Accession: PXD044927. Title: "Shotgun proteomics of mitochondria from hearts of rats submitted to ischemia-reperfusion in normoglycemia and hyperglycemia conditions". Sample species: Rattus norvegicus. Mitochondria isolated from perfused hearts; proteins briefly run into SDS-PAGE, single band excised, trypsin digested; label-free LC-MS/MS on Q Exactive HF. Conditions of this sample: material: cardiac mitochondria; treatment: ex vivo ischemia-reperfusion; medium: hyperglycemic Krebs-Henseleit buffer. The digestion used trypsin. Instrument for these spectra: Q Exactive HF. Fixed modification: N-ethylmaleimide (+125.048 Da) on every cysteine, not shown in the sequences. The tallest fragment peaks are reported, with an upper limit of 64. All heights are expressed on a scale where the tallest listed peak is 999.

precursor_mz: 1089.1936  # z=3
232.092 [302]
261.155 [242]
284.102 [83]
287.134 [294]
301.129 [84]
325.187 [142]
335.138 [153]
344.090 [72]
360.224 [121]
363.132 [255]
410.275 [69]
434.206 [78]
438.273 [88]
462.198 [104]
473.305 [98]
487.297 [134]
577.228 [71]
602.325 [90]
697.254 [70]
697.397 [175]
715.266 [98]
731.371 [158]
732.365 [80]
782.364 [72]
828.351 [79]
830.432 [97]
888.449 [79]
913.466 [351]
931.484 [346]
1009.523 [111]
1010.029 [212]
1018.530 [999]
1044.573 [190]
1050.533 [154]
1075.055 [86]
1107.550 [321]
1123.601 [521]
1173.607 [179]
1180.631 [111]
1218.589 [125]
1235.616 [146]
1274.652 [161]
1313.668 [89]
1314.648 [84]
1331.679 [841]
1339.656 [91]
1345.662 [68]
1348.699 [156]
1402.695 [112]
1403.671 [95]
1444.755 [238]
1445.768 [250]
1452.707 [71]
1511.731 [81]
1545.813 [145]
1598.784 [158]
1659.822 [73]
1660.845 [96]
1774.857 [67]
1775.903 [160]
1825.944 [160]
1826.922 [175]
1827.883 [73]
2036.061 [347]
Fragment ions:
- b3+, 232.092
- y2+, 261.155
- internal-NPL, 325.187
- a4+, 335.138
- internal-DC, 344.090
- y3+, 360.224
- b4+, 363.132
- a5+, 434.206
- internal-PIGGL, 438.273
- b5+, 462.198
- y4+, 473.305
- b6+, 577.228
- y6+, 697.397
- y8+, 913.466
- y19-H2O++, 1009.523
- y19-NH3++, 1010.029
- y19++, 1018.530
- y9+, 1050.533
- y20++, 1075.055
- y10+, 1107.550
- y21++, 1123.601
- y22++, 1180.631
- y11-NH3+, 1218.589
- y11+, 1235.616
- y12-NH3+, 1331.679
- y12+, 1348.699
- y25++, 1402.695
- y13+, 1511.731
- y14+, 1598.784
- y17+, 1825.944
- y19+, 2036.061
Hits:
* SSGMVDCTNPLPIGGLSYIQGHTDSHLVNK | confident
Formula: C140H221N39O47S2; Theoretical neutral mass: 3264.5543 Da; Share of listed intensity explained: 62%; Cleavages seen: 20 of 29; Peptide ends: one end was not made by the enzyme